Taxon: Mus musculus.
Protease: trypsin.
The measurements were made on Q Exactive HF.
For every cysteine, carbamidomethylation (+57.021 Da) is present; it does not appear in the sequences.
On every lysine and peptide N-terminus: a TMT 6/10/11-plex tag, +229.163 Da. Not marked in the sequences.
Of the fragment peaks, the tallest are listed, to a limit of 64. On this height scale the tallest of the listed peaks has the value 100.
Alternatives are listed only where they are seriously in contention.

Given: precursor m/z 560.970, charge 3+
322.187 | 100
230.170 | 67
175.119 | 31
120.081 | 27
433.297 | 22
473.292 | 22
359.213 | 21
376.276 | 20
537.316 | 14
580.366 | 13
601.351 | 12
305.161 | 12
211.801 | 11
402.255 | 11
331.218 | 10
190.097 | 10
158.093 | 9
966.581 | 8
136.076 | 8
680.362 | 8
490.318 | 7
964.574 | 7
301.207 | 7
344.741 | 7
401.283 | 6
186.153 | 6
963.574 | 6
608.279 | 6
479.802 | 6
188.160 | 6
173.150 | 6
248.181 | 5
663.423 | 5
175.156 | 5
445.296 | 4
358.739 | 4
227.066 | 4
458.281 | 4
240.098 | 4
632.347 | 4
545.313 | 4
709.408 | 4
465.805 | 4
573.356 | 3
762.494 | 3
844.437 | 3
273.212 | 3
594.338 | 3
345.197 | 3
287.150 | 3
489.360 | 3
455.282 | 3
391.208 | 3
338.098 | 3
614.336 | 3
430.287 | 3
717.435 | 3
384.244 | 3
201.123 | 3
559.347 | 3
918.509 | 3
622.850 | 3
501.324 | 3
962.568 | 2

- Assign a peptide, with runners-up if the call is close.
  ATAQQDQEFGK (firm, 99%)

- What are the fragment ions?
    376.28 y1
  433.30 y2
  580.37 y3
  709.41 y4
  301.21 b1
  402.26 b2
  473.29 b3
  601.35 b4
  844.44 b6
  384.24 b2-H2O
  455.28 b3-H2O
  273.21 a1
  445.30 a3
  573.36 a4
  120.08 Imm-F
  230.17 cleaved tag

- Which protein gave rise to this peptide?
  Tankyrase 1 binding protein 1 (Tnks1bp1, B9EKJ7), residues 936 to 946.

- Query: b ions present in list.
  b1, b2, b3, b4 and b6.

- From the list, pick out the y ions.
  y1, y2, y3 and y4.

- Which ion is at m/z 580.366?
  Assignment for m/z 580.366: y3, i.e. the last 3 residues (FGK), charge 1+.